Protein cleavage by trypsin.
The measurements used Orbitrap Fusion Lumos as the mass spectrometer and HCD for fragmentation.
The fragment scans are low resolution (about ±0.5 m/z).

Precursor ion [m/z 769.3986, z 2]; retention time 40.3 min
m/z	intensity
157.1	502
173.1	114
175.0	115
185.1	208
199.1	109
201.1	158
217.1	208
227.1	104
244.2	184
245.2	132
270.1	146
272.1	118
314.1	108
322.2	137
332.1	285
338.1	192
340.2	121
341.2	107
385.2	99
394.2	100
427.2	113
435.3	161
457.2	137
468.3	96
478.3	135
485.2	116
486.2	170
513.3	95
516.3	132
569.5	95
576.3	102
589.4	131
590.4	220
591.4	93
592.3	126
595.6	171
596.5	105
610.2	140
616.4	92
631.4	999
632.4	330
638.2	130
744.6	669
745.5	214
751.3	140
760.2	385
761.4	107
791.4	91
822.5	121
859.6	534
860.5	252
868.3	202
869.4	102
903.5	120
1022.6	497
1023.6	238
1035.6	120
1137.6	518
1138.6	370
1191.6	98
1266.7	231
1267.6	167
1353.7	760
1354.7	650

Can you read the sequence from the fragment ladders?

The precursor at m/z 769.3986, charge 2+, has a neutral mass of 1536.783 Da.

y fragments, read from the C-terminus, starting with one water and one proton (19.018):
y1 175.0: +156.0 = R
y2 322.2: +147.2 = F
y3 435.3: +113.1 = L/I
y5 631.4: +196.1 = tentatively P + V, order unknown
y6 744.6: +113.2 = L/I
y7 859.6: +115.0 = D
y8 1022.6: +163.0 = Y
y9 1137.6: +115.0 = D
y10 1266.7: +129.1 = E
y11 1353.7: +87.0 = S
Difference between MH+ and the last y ion: 184.1 = tentatively A + L/I, or P + S, order unknown

We read the b series from the N-terminus, starting from a proton (1.007):
b2 185.1: +184.1 = tentatively A + L/I, or P + S, order unknown
b3 272.1: +87.0 = S
b5 516.3: +244.2 = tentatively D + E, or F + P, or L/I + M, or M(+15.99) + P, order unknown

Result: (184.1 Da)SEDYDL(196.1 Da)LFR, incomplete where a mass is shown. Any L could be I.

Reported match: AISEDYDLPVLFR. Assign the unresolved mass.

184.1 Da is AI, whose residues add up to 184.121.
196.1 Da is PV, whose residues add up to 196.121.
The whole peptide comes to 1536.782 Da, against 1536.783 measured.

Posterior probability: 99%
Fragment ions:
- 175.0: y_1
- 322.2: y_2
- 435.3: y_3
- 631.4: y_5
- 744.6: y_6
- 859.6: y_7
- 1022.6: y_8
- 1137.6: y_9
- 569.5: y_9++
- 1266.7: y_10
- 1353.7: y_11
- 185.1: b_2
- 272.1: b_3
- 516.3: b_5
- 244.2: a_3
- 157.1: a_2 or y_1-H2O
- 760.2: precursor-H2O++
- 632.4: y_5 isotope
- 745.5: y_6 isotope
- 860.5: y_7 isotope
- 1023.6: y_8 isotope
- 1138.6: y_9 isotope
- 1267.6: y_10 isotope
- 1354.7: y_11 isotope